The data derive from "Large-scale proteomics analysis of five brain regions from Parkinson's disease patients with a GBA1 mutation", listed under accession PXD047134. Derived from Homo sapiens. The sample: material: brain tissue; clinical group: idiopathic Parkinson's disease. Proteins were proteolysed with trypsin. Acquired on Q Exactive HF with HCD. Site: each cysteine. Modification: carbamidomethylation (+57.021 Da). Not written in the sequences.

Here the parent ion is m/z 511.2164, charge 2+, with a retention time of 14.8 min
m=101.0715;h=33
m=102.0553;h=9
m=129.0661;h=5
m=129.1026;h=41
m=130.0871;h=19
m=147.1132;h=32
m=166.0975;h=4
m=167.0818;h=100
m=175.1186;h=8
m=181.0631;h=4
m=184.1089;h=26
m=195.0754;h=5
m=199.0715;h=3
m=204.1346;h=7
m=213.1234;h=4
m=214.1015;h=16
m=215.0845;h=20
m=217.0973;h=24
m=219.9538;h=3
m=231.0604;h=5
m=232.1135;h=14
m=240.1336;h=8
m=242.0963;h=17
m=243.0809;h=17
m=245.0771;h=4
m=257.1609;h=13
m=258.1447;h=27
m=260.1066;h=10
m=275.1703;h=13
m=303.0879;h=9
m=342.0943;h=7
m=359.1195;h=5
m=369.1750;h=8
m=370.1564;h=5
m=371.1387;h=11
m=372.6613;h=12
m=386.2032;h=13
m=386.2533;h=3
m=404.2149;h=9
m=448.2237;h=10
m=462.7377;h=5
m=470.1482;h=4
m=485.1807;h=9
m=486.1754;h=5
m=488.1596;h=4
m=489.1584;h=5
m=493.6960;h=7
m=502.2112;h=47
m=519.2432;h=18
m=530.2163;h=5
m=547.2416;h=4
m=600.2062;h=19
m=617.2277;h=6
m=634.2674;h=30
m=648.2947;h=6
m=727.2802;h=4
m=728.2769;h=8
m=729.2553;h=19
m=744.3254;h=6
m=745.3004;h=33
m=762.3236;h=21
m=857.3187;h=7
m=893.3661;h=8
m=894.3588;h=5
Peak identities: 502.2112 = precursor-H2O^2+ | 129.1026 = y1-H2O | 101.0715 = a1 | 745.3004 = y6-NH3 | 147.1132 = y1 | 634.2674 = y5 | 258.1447 = y2-NH3 | 762.3236 = y6 | 729.2553 = b6-H2O | 600.2062 = b5-H2O | 130.0871 = y1-NH3 | 519.2432 = y4 | 243.0809 = b2-NH3 | 242.0963 = b2-H2O | 232.1135 = a2 | 275.1703 = y2 | 386.2032 = y3-H2O | 257.1609 = y2-H2O | 372.6613 = y6-H2O^2+ | 371.1387 = b3-NH3 | 260.1066 = b2 | 404.2149 = y3 | 485.1807 = b4-H2O | 102.0553 = immonium E | 893.3661 = y7 | 857.3187 = b7-H2O | 744.3254 = y6-H2O | 370.1564 = b3-H2O | 359.1195 = QDD internal | 231.0604 = DD internal | 245.0771 = DE internal | 488.1596 = QDDE internal
Putative IDs:
- QMQDDEQK - 99%
Modifications: none
Molecular formula: C39H64N12O18S
Calculated mass: 1020.4182 Da
Explained intensity: 61%
Bonds covered: 7 of 7
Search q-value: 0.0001
Protein: Paralemmin-1 (PALM, O75781)
Location: 73-80
Species: Homo sapiens
Observed mass: 1020.418 Da
Order taken from the database: none